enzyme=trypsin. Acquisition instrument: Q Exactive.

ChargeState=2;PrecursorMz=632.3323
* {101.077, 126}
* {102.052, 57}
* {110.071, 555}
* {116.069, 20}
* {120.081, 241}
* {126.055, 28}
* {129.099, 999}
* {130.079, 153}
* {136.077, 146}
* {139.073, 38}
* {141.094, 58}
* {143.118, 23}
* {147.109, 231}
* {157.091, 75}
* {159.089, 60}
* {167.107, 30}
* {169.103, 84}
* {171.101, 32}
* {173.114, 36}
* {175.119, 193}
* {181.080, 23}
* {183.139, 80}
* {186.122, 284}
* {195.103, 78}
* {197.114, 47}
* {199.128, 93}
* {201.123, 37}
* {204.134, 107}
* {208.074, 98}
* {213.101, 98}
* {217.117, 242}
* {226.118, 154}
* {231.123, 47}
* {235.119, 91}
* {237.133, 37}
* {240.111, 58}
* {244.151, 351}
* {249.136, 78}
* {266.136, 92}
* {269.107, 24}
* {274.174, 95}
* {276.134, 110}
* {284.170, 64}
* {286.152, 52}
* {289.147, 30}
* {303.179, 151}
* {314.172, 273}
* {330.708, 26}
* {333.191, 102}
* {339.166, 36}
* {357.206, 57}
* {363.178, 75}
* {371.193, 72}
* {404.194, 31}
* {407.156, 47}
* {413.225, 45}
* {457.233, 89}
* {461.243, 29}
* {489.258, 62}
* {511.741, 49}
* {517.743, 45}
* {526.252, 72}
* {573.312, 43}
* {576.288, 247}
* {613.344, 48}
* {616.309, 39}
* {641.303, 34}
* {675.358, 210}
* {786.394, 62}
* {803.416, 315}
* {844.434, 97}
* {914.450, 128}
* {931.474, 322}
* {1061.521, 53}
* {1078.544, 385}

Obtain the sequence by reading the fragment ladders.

Since the precursor at m/z 632.3323 has charge 2+, its neutral mass is 1262.650 Da.

y series, C-terminal end first, starting from the mass of water plus a proton (19.018):
y1 175.119: +156.101 = R
y2 303.179: +128.060 = Q
y3 489.258: +186.079 = W
y4 576.288: +87.030 = S
y5 675.358: +99.070 = V
y6 803.416: +128.058 = Q
y7 931.474: +128.058 = Q
y8 1078.544: +147.070 = F
MH+ - last y ion: 185.11 = a gap consistent with G + K

The b ladder begins at 1.007 (a proton) and is read from the N-terminus:
b2 186.122: +185.115 = a gap consistent with G + K
b3 333.191: +147.069 = F

Reading, N- to C-terminus: (185.115 Da)FQQVSWQR (unresolved stretches are given as masses).

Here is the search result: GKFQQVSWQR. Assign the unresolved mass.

GK weighs 185.116, for the gap of 185.115.
Whole peptide: calculated 1262.652 Da, measured 1262.650.

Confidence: almost certain
Peak annotations:
1078.544,y8
931.474,y7
803.416,y6
186.122,b2
576.288,y4
120.081,imm. F
675.358,y5
175.119,y1
303.179,y2
914.450,y7-17
333.191,b3
457.233,y7-18^2
786.394,y6-17
489.258,y3
1061.521,y8-17
286.152,y2-17
404.194,internal FQQ